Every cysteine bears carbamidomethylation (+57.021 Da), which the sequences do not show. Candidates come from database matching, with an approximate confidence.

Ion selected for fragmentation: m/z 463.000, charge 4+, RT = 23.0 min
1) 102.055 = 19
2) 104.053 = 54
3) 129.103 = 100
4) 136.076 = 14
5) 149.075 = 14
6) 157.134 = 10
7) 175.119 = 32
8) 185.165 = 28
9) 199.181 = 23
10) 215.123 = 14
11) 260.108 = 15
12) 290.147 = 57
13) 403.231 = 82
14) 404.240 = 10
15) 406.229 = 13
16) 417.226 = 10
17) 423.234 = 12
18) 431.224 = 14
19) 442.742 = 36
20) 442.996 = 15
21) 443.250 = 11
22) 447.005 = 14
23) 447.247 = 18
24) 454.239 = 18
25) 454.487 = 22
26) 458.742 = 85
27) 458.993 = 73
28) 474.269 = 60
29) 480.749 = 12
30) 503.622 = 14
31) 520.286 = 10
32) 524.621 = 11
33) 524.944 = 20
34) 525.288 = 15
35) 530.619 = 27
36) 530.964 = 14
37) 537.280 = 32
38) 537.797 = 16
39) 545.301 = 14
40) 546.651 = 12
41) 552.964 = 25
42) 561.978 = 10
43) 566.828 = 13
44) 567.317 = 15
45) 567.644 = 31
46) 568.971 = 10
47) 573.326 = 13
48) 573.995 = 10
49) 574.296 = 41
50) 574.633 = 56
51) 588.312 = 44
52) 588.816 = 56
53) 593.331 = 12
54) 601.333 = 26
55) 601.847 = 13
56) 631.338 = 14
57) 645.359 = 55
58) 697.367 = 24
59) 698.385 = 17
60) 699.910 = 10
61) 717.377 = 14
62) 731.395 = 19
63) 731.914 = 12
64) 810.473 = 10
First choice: KMQM[Oxidation]LKLDKENAIDR, probability 0.45; or KMQM[Oxidation]LKLDKENALDR, probability 0.45; or KM[Oxidation]QMLKLDKENAIDR, probability 0.05
Neutral mass: 1847.971 Da
Labelled peaks under the best match: 458.742 [prec-NH3++++]; 403.231 [y3+]; 458.993 [prec-NH3++++ 13C]; 474.269 [y4+]; 290.147 [y2+]; 574.633 [y14+++ 13C]; 104.053 [M immonium]; 588.312 [y5+]; 574.296 [y14+++]; 175.119 [y1+]; 537.280 [y9++]; 530.619 [y13+++]; 601.333 [y10++]; 102.055 [E immonium]; 731.395 [y12++]; 631.338 [b10++]

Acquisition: The biological source of the sample is Homo sapiens. Enzyme: trypsin. Precursors were fragmented using HCD.